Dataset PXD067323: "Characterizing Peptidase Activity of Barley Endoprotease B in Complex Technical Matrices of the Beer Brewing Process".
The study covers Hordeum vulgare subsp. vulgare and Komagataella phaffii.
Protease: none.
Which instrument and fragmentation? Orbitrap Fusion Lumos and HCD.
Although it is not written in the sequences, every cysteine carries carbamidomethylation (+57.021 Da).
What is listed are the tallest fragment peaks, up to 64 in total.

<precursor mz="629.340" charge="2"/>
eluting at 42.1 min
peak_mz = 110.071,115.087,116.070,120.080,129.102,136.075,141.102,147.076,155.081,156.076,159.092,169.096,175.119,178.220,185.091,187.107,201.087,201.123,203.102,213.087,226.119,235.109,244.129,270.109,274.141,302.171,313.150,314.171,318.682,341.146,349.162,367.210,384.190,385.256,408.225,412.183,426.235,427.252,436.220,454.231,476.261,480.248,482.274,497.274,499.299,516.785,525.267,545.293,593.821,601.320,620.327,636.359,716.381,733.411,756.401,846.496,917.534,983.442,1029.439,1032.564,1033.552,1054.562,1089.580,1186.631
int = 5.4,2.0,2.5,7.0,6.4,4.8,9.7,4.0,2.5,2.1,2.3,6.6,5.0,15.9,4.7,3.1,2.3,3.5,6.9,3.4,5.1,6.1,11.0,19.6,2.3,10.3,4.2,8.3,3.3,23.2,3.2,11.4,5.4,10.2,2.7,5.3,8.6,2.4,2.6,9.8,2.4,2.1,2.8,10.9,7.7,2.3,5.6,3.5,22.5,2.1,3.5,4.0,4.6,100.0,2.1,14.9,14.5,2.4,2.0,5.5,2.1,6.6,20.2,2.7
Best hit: APGDALPHNPLR 0.99
PTMs: none
Theoretical neutral mass: 1256.6626 Da
Explained intensity: 69%
Bonds covered: 10 of 11
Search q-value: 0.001
Protein match: Bifunctional inhibitor/plant lipid transfer protein/seed storage helical domain-containing protein (LOC123442681, A0A8I6X2P7)
Residues: 30-41
Species: Hordeum vulgare
Order not shown by the fragments: P10-L11
Marked peaks:
m/z 110.071: immonium H
m/z 141.102: a2
m/z 155.081: internal PG
m/z 169.096: b2
m/z 175.119: y1
m/z 226.119: b3
m/z 270.109: internal PGD
m/z 313.150: a4
m/z 341.146: b4
m/z 349.162: internal PHN
m/z 367.210: y6++
m/z 384.190: a5
m/z 385.256: y3
m/z 412.183: b5
m/z 454.231: internal PGDAL
m/z 482.274: y4-NH3
m/z 497.274: a6
m/z 499.299: y4
m/z 516.785: y9++
m/z 525.267: b6
m/z 545.293: y10++
m/z 593.821: y11++
m/z 636.359: y5
m/z 716.381: y6-NH3
m/z 733.411: y6
m/z 846.496: y7
m/z 917.534: y8
m/z 1032.564: y9
m/z 1089.580: y10
m/z 1186.631: y11